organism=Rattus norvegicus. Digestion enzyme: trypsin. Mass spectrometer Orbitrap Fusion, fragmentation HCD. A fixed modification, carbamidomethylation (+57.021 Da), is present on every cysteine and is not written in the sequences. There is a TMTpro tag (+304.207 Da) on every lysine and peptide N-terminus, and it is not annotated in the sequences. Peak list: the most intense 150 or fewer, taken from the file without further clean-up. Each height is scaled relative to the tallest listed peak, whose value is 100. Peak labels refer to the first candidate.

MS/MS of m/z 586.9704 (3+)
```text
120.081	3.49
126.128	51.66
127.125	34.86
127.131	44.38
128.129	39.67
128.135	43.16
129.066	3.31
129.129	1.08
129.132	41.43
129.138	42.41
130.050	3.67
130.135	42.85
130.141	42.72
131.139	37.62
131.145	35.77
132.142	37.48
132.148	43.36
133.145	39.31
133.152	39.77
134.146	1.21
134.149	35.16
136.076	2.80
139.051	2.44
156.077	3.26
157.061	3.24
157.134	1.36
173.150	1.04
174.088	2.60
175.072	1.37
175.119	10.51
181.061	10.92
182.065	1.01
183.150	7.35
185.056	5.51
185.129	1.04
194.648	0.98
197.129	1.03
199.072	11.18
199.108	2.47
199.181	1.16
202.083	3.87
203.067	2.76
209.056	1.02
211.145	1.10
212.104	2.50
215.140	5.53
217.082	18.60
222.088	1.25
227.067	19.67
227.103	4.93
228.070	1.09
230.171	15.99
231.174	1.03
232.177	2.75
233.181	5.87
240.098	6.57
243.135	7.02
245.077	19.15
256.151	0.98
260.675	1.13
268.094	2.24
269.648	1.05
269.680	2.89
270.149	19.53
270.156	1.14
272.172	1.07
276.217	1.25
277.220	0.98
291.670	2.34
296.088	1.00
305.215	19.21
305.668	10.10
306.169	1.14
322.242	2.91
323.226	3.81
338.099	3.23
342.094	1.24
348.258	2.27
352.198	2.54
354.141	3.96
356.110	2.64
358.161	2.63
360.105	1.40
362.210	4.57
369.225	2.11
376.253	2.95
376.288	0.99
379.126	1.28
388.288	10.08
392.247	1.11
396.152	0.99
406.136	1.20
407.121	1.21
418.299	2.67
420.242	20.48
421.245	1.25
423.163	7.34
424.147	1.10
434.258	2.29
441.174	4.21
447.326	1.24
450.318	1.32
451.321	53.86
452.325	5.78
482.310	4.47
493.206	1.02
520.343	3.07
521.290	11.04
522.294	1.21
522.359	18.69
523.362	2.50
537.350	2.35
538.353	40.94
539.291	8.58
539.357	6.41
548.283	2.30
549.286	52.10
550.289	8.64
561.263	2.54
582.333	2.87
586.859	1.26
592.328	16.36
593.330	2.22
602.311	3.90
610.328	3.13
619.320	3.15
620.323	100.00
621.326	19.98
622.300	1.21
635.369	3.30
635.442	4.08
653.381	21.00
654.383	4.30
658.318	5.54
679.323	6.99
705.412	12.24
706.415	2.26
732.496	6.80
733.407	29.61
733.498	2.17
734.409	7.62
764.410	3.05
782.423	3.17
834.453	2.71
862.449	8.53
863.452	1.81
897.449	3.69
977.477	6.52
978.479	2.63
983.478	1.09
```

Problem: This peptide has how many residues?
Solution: 10 residues.

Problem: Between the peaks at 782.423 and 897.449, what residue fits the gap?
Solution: The match is aspartate (D): gap 115.026, residue mass 115.027.

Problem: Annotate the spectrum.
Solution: tag reporter 126.128, tag reporter 127.125, tag reporter 127.131, tag reporter 128.129, tag reporter 128.135, tag reporter 129.129, tag reporter 129.132, tag reporter 129.138, tag reporter 130.135, tag reporter 130.141, tag reporter 131.139, tag reporter 131.145, tag reporter 132.142, tag reporter 132.148, tag reporter 133.145, tag reporter 133.152, tag reporter 134.146, tag reporter 134.149, int. AL-CO 157.134, int. DS-CO 175.072, int. DS-H2O 185.056, int. AL 185.129, int. DS 203.067, int. LE-CO 215.140, int. ED-CO 217.082, int. ED-H2O 227.067, int. ED-H2O M+1 228.070, int. LE 243.135, int. ED 245.077, y2-H2O 2+ 260.675, y2 2+ 269.680, whole tag 305.215, int. DED-H2O 342.094, int. LED 358.161, int. DED 360.105, a1 392.247, b1 420.242, b1 M+1 421.245, y1 451.321, y1 M+1 452.325, y2-H2O 520.343, a2 521.290, a2 M+1 522.294, y2 538.353, y2 M+1 539.357, b2 549.286, b2 M+1 550.289, a3 592.328, a3 M+1 593.330, b3-H2O 602.311, b3 620.323, b3 M+1 621.326, y3-H2O 635.369, y3 653.381, y3 M+1 654.383, a4 705.412, a4 M+1 706.415, b4 733.407, b4 M+1 734.409, y4-H2O 764.410, y4 782.423, a5 834.453, b5 862.449, b5 M+1 863.452, y5 897.449, b6 977.477, b6 M+1 978.479

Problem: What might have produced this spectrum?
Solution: DEALEDEDSK
ID confidence: high
Also possible: none close